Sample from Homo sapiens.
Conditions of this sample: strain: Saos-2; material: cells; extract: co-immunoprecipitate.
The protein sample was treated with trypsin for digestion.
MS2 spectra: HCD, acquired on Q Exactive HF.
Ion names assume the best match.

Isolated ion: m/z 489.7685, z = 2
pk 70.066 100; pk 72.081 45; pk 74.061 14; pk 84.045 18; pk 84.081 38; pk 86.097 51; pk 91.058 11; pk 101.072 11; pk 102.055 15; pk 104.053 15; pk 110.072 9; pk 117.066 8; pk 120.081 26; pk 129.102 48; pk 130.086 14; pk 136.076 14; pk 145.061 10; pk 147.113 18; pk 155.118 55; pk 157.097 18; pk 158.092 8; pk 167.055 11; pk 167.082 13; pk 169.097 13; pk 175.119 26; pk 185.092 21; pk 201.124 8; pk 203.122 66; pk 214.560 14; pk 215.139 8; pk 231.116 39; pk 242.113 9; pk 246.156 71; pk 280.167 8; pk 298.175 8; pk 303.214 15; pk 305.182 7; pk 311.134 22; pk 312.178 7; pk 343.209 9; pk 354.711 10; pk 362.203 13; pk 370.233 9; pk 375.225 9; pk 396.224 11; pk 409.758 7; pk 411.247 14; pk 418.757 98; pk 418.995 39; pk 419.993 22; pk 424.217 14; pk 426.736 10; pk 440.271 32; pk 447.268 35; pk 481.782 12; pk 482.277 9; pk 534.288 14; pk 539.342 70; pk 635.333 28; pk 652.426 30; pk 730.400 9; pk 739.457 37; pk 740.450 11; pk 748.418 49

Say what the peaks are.
y1 +K (147.113); y3 +GT (305.182); y4 +G (362.203); y6 +TA (534.288); y7 +T (635.333); y8 +L (748.418); b2 +VM (231.116); y1-H2O (129.102); y1-NH3 (130.086); a2 (203.122); V immonium (72.081); T immonium (74.061); K-NH3 immonium (84.081); L/I immonium (86.097); M immonium (104.053)

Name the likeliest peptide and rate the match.
VMLTTAGGTK
Probability correct: 99%
Runners-up: none in contention

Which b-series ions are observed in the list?
b2.

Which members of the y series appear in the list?
y1, y3, y4, y6, y7 and y8.